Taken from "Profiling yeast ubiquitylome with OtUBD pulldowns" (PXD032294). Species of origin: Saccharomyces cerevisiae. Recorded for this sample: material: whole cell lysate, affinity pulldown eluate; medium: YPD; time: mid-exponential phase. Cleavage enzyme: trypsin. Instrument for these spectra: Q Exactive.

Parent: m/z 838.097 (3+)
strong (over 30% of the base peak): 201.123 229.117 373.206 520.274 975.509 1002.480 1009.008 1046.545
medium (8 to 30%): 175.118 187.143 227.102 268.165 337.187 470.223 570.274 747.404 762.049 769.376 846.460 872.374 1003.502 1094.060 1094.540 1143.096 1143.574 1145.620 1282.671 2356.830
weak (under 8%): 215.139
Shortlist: {"VEPGISDQSFGIHVAEVVQFPEK": 0.99}
Chemical formula: C114H174N28O36 | Monoisotopic mass: 2511.2646 Da | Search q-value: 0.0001 | Species: Saccharomyces cerevisiae | Neutral mass: 2511.269 Da | Order not fixed by the main ion series: V1-E2, G4-I5, S6-I12, V18-Q19, P21-K23
What each peak is:
373.206 y3
520.274 y4
747.404 y6
846.460 y7
975.509 y8
1046.545 y9
1145.620 y10
1282.671 y11
1009.008 y18^2
1094.060 y20^2
762.049 y21^3
229.117 b2
769.376 b15^2
201.123 a2
227.102 int(EP)
268.165 int(PGI)
470.223 int(PGISD)